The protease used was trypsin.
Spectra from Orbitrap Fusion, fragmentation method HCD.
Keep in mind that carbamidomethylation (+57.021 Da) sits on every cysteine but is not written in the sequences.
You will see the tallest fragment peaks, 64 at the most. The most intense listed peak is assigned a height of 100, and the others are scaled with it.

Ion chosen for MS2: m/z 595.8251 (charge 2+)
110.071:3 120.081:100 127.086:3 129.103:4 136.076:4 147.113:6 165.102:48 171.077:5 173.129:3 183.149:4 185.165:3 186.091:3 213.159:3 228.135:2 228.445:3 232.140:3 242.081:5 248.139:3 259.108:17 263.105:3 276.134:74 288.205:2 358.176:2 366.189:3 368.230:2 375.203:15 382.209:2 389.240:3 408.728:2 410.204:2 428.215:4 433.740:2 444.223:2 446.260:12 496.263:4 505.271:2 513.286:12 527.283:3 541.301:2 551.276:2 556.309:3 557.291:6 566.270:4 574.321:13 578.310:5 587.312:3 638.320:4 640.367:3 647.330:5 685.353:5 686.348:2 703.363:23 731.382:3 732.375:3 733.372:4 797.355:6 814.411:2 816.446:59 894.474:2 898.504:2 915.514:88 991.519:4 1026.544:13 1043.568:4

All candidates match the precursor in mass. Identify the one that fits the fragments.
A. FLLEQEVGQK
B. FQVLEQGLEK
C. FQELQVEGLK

B, that is, FQVLEQGLEK. The b and y ion matches total 2 for A, 11 for B and 5 for C.

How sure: 99%
Annotation: imm F 120.081, y1-H2O 129.103, y1 147.113, int(VL-CO) 185.165, int(VL) 213.159, int(QV) 228.135, a2 248.139, b2-NH3 259.108, b2 276.134, b3-NH3 358.176, b3 375.203, y3 389.240, y7 2+ 408.728, int(LEQG) 428.215, y4 446.260, y9-H2O 2+ 513.286, y5-H2O 556.309, y5-NH3 557.291, y5 574.321, p-NH3 2+ 587.312, y6-H2O 685.353, y6 703.363, y7 816.446, y8 915.514, y9 1043.568